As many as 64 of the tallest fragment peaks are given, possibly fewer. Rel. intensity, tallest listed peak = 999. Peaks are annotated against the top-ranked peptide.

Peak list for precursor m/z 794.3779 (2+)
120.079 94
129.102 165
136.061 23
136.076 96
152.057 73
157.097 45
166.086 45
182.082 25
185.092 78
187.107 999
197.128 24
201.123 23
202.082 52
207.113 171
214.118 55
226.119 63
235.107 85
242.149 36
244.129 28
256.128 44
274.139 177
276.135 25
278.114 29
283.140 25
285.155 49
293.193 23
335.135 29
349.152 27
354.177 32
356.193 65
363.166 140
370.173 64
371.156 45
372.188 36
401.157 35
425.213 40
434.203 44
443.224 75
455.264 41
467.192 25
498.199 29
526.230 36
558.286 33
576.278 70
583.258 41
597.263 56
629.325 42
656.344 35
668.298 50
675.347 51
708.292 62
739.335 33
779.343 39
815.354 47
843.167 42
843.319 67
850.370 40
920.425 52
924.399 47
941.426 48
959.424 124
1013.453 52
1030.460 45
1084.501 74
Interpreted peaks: 120.08 [immonium F]; 136.08 [immonium Y]; 157.10 [internal-SP-28]; 185.09 [internal-SP]; 187.11 [y2]; 202.08 [internal-NS]; 207.11 [a2]; 214.12 [internal-NV]; 235.11 [b2]; 242.15 [internal-VAA]; 256.13 [y3-18]; 274.14 [y3]; 276.14 [internal-FQ]; 278.11 [internal-YN]; 285.16 [internal-NVA]; 335.14 [internal-GYN]; 349.15 [internal-QYG]; 356.19 [internal-NVAA]; 363.17 [b3]; 370.17 [y4-18]; 371.16 [y4-17]; 372.19 [internal-AVNS]; 434.20 [internal-GYNV]; 498.20 [internal-YGYN]; 526.23 [b4]; 558.29 [y6]; 629.33 [y7]; 959.42 [b8]; 1030.46 [b9]
Suggested sequence: SFQYGYNVAAVNSPA [0.99]
Error: +3.0 ppm; Cleavages seen: 7 of 14; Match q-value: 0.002; From protein: Solute carrier family 2, facilitated glucose transporter member 5 (SLC2A5, P22732); Residues: 29-43; Protein's organism: Homo sapiens; Precursor neutral mass: 1586.741 Da

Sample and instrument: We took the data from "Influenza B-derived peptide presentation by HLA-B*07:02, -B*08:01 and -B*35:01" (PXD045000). Source organism: Homo sapiens. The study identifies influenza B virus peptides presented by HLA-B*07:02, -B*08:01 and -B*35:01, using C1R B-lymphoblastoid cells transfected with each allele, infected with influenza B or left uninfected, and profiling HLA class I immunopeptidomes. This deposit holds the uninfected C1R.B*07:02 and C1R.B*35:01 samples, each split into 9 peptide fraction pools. Experimental condition: strain: C1R.B*35:01; material: B-lymphoblastoid cells; genotype: transfected with HLA-B*35:01; treatment: uninfected; extract: HLA class I peptides immunopurified with W6/32 antibody; fraction: pool 8. The peptides were not produced by a protease digestion step. Instrument of acquisition: Q Exactive.